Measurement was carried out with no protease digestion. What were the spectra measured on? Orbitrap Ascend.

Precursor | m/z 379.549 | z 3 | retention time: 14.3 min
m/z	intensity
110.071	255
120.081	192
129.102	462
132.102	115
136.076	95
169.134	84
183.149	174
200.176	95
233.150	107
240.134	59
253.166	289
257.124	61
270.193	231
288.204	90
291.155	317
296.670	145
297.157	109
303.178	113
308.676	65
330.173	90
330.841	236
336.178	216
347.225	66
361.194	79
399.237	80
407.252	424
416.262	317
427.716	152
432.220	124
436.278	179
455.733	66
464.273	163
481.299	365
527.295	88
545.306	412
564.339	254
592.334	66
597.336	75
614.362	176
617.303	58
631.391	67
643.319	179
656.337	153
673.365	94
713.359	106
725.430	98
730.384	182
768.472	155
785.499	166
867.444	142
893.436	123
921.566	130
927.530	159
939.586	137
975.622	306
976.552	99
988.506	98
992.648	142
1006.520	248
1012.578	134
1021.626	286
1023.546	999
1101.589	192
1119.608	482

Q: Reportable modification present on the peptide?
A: Negative.

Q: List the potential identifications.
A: RIHNAELQR, 0.99

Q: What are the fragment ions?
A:
  303.178 y2
  416.262 y3
  545.306 y4
  308.676 y5++
  730.384 y6
  867.444 y7
  270.193 b2
  407.252 b3
  592.334 b5
  296.670 b5++
  361.194 b6++
  399.237 y3-NH3
  527.295 y4-H2O
  713.359 y6-NH3
  253.166 b2-NH3
  564.339 a5
  110.071 Imm-H

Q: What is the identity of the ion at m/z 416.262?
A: It is y3 at m/z 416.262: the last 3 residues (LQR), charge 1+.

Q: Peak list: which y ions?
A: y2, y3, y4, y5, y6 and y7.

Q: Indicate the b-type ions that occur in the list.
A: b2, b3, b5 and b6.

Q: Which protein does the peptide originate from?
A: Aspartate--tRNA ligase, mitochondrial (DARS2, Q6PI48), residues 542 to 550.